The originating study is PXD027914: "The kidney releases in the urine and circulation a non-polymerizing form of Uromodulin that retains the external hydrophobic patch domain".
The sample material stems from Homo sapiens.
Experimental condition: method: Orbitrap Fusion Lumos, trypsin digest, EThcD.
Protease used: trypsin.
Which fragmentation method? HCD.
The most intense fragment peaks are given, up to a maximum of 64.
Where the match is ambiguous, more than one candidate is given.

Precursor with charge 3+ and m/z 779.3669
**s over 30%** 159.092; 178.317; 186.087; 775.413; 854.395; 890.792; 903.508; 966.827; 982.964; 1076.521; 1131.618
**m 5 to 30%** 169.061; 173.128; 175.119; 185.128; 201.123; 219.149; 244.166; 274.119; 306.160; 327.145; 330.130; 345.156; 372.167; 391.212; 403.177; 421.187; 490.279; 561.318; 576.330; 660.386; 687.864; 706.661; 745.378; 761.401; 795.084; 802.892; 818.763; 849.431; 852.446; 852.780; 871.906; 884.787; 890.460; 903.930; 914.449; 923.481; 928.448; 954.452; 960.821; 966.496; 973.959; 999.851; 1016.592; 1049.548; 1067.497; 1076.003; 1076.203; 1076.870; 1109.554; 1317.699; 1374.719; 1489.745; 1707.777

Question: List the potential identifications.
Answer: GQWGTVCDDGWDIKDVAVLCR, near certain

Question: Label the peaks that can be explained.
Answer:
mz,ion
175.119,y1
391.212,y3
490.279,y4
561.318,y5
660.386,y6
775.413,y7
903.508,y8
1016.592,y9
1131.618,y10
1317.699,y11
1374.719,y12
687.864,y12++
1489.745,y13
745.378,y13++
802.892,y14++
1707.777,y15
854.395,y15++
903.930,y16++
954.452,y17++
982.964,y18++
1076.003,y19++
186.087,b2
372.167,b3
973.959,y18-H2O++
1067.497,y19-NH3++
169.061,b2-NH3
173.128,internal TV-CO
201.123,internal TV
327.145,internal WGT-H2O
345.156,internal WGT
159.092,imm(W)